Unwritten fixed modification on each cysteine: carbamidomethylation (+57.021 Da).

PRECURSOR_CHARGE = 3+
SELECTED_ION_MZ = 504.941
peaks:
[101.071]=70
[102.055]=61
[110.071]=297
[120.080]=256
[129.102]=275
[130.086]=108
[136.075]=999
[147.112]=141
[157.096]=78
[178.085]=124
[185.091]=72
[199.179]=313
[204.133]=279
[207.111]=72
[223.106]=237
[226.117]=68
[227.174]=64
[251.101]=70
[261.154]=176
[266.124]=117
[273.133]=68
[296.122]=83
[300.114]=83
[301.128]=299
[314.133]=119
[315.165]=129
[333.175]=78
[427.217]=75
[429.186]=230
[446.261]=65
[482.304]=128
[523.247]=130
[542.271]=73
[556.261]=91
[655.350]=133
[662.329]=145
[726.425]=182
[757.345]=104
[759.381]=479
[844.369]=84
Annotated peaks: y1 = 147.112, y2 = 204.133, y3 = 333.175, y6 = 662.329, y7 = 759.381, b2 = 227.174, b5 = 655.350, y1-18 = 129.102, y1-17 = 130.086, y3-18 = 315.165, a2 = 199.179, int(PS-28) = 157.096, int(PS) = 185.091, int(HQ) = 266.124, int(YH-28) = 273.133, int(YH) = 301.128, int(VPSE[+14.0157]) = 427.217, int(YHQ) = 429.186, int(LYHQ) = 542.271, int(PSE[+14.0157]VE) = 556.261, imm. Q = 101.071, imm. E = 102.055, imm. H = 110.071, imm. Y = 136.075
Candidate peptides: {"LLYHQVPSE[+14.0157]VEGK": 0.70, "LLYHQVPSEVE[+14.0157]GK": 0.05}
The doubt is over which residue is modified.
Neutral mass: 1511.801 Da

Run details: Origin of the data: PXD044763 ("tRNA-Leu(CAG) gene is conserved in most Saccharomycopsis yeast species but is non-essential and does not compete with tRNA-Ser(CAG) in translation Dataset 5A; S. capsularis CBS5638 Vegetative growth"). The biological source of the sample is Saccharomycopsis capsularis. Sample details: strain: CBS5638; material: cells; time: 3 days (vegetative growth); medium: YPD agar. Digestion was done with trypsin. Acquisition was done on Q Exactive. Peaks come from MaxQuant's processed lists, in which most multiply charged fragments are given as 1+.